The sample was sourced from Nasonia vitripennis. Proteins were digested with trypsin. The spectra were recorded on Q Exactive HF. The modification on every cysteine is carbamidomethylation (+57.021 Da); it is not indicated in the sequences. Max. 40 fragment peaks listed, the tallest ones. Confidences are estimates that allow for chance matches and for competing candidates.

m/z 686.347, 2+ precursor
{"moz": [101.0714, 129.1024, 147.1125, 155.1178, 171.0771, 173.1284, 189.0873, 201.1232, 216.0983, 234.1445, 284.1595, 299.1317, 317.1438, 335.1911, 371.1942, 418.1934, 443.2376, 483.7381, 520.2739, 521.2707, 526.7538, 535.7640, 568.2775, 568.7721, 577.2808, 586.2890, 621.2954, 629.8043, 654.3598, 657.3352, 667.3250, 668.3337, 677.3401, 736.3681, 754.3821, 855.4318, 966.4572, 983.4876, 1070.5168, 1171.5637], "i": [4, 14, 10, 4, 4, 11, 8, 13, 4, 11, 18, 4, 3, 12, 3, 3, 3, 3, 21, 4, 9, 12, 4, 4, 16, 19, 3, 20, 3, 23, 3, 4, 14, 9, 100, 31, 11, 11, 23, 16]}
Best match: LSTSQTPHGQTSK
P(correct): 0.99
Other contenders: none in contention
Molecular formula: C56H94N18O22; Calculated monoisotopic mass: 1370.6790 Da; Share of listed intensity explained: 93%; Cleavages seen: 11 of 12; From protein: carnitine O-palmitoyltransferase (100121693, A0A7M7TAB8); Protein positions: 703-715; Protein's organism: Nasonia vitripennis; Residues whose order the peaks leave open: G9-Q10
Explained peaks:
- 147.1125: y1
- 234.1445: y2
- 335.1911: y3
- 520.2739: y5
- 657.3352: y6
- 754.3821: y7
- 855.4318: y8
- 983.4876: y9
- 1070.5168: y10
- 535.7640: y10++
- 1171.5637: y11
- 586.2890: y11++
- 629.8043: y12++
- 201.1232: b2
- 129.1024: y1-H2O
- 736.3681: y7-H2O
- 966.4572: y9-NH3
- 483.7381: y9-NH3++
- 526.7538: y10-H2O++
- 577.2808: y11-H2O++
- 621.2954: y12-NH3++
- 284.1595: b3-H2O
- 371.1942: b4-H2O
- 173.1284: a2
- 677.3401: p-H2O++
- 171.0771: internal-ST-H2O
- 189.0873: internal-ST
- 216.0983: internal-SQ
- 317.1438: internal-TSQ
- 418.1934: internal-TSQT
- 101.0714: imm(Q)